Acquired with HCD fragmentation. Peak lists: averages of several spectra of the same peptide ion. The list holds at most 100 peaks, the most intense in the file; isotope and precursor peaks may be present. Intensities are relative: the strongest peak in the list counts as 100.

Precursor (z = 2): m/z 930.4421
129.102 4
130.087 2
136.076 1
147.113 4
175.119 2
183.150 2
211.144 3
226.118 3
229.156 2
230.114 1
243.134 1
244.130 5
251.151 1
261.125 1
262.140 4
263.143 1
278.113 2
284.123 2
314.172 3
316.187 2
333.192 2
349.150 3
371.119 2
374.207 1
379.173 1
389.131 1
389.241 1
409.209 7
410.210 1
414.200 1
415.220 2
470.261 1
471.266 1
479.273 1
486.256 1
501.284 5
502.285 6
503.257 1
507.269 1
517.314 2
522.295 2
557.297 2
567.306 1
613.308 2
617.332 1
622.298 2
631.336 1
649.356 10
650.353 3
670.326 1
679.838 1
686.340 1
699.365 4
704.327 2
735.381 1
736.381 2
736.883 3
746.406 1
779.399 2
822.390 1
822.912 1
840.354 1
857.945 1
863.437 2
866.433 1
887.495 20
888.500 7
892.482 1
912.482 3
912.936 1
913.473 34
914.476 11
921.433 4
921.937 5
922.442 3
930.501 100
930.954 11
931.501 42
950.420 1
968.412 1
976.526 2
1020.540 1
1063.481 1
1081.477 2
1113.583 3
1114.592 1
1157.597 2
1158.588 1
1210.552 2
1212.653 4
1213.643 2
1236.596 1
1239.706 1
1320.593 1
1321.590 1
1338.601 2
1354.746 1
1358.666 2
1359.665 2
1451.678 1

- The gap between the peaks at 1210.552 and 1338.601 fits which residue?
  Gap of 128.049 observed, consistent with residue mass 128.059 for glutamine (Q).

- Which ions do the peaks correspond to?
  {"409.209": "y3", "921.937": "precursor-NH3 2+", "244.130": "y2-H2O", "147.113": "y1", "921.433": "precursor-H2O 2+", "262.140": "y2", "129.102": "y1-H2O", "922.442": "precursor-NH3 2+ isotope", "736.883": "y12 2+ isotope", "1358.666": "y11", "522.295": "y4", "779.399": "y6", "130.087": "y1-NH3", "736.381": "y12 2+", "371.119": "b4-H2O", "1338.601": "b12", "1081.477": "b10", "1157.597": "y9", "1359.665": "y11 isotope", "1210.552": "b11", "389.131": "b4", "1451.678": "b13", "892.482": "y7", "1020.540": "y8", "1063.481": "b10-H2O", "679.838": "y11 2+", "1320.593": "b12-H2O", "1158.588": "y9 isotope", "968.412": "b9", "840.354": "b8", "263.143": "y2 isotope", "410.210": "y3 isotope", "822.390": "y14 2+", "950.420": "b9-H2O", "1321.590": "b12-H2O isotope"}

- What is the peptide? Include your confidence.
  ESGDISNHQIEQIFDK (prob. 0.99)

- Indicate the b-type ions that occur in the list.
  b4, b8, b9, b10, b11, b12 and b13.

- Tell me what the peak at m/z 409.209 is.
  Identity of m/z 409.209: y3 - the last 3 residues (FDK), charge 1+.

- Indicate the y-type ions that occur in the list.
  y1, y2, y3, y4, y6, y7, y8, y9, y11, y12 and y14.